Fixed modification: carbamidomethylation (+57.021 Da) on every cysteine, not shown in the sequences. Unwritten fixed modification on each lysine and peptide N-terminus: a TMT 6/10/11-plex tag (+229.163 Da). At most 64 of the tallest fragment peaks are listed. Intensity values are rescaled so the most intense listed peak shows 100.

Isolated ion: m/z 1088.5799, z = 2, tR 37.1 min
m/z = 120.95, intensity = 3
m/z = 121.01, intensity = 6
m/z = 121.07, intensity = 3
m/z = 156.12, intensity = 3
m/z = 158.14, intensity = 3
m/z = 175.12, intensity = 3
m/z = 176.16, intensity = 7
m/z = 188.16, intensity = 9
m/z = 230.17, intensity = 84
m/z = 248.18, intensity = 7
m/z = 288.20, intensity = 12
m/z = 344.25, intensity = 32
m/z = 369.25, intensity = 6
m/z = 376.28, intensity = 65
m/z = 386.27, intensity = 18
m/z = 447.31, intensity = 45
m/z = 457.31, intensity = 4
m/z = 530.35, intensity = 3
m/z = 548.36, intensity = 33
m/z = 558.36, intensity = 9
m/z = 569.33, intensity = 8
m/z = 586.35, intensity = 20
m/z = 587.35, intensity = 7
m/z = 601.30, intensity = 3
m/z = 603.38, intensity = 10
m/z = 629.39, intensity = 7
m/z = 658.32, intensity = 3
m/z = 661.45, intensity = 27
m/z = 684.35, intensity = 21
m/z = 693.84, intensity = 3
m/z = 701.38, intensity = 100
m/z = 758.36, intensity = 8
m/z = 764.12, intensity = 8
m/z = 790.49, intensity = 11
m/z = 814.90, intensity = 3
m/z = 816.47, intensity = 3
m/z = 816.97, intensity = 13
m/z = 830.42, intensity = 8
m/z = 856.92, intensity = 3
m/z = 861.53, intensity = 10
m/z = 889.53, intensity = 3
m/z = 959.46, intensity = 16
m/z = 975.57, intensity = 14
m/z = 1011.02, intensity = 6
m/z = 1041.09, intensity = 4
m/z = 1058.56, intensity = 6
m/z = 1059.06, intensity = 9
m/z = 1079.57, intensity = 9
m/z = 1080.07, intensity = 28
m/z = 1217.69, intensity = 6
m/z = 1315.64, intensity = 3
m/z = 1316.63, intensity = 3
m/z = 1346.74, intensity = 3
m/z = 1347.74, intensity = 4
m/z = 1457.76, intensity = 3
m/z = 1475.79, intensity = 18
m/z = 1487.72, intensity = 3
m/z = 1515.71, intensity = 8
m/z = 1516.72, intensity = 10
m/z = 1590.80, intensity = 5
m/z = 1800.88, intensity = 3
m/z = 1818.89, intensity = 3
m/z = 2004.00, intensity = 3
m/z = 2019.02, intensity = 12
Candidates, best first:
1) RAEDEEEINAELTAK (prob. 99%)
PTMs: only the fixed ones; Formula: C86[13C]8H156N22[15N]2O34; Mass error: +1.3 ppm; Share of listed intensity explained: 76%; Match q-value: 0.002; Specificity: one end was not made by the enzyme
Peak annotations:
* 230.17 = whole tag
* 376.28 = y1
* 386.27 = b1
* 447.31 = y2
* 457.31 = b2
* 530.35 = y3-H2O
* 548.36 = y3
* 558.36 = a3
* 569.33 = b3-NH3
* 586.35 = b3
* 601.30 = b8++
* 658.32 = b9++
* 661.45 = y4
* 684.35 = b4-NH3
* 693.84 = b10++
* 701.38 = b4
* 758.36 = b11++
* 790.49 = y5
* 814.90 = b12++
* 830.42 = b5
* 861.53 = y6
* 959.46 = b6
* 975.57 = y7
* 1079.57 = p-H2O++
* 1080.07 = p-NH3++
* 1217.69 = y9
* 1315.64 = b9
* 1316.63 = b9 iso1
* 1346.74 = y10
* 1347.74 = y10 iso1
* 1457.76 = y11-H2O
* 1475.79 = y11
* 1487.72 = a11
* 1515.71 = b11
* 1516.72 = b11 iso1
* 1590.80 = y12
* 1800.88 = b14

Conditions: Organism of origin: Mus musculus. Digestion of the proteins employed trypsin. Spectra from Q Exactive, fragmentation method HCD.